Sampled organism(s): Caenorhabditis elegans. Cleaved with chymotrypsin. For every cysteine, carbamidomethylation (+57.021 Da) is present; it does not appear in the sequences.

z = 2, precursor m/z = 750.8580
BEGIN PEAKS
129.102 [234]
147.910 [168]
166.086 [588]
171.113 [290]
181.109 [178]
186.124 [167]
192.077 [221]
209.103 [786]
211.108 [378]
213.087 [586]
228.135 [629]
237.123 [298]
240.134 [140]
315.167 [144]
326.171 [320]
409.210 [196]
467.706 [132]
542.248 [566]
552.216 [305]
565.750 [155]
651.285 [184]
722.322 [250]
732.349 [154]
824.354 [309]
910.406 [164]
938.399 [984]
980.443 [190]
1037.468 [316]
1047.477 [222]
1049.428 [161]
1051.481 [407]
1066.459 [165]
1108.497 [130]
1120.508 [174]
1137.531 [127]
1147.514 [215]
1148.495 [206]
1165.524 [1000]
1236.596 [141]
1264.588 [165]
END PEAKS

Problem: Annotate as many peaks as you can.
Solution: 166.086 -> y1 | 237.123 -> y2 | 228.135 -> b2 | 315.167 -> b3 | 980.443 -> b9 | 1051.481 -> b10 | 1165.524 -> b11 | 1264.588 -> b12 | 211.108 -> b2-NH3 | 1147.514 -> b11-H2O | 1148.495 -> b11-NH3 | 1137.531 -> a11 | 1236.596 -> a12

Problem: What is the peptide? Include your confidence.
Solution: VQSEGIHDNANVAF (99%)

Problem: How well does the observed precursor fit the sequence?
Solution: Theoretical m/z 750.8575; mass error +0.7 ppm.

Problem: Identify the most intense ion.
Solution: Ion: b11. m/z: 1165.524. Corresponds to the first 11 residues (VQSEGIHDNAN), charge 1+.

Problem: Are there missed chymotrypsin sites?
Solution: None.

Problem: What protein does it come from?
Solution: Beta,beta-carotene 9',10'-oxygenase (bcmo-2, Q9TXT9), residues 118 to 131.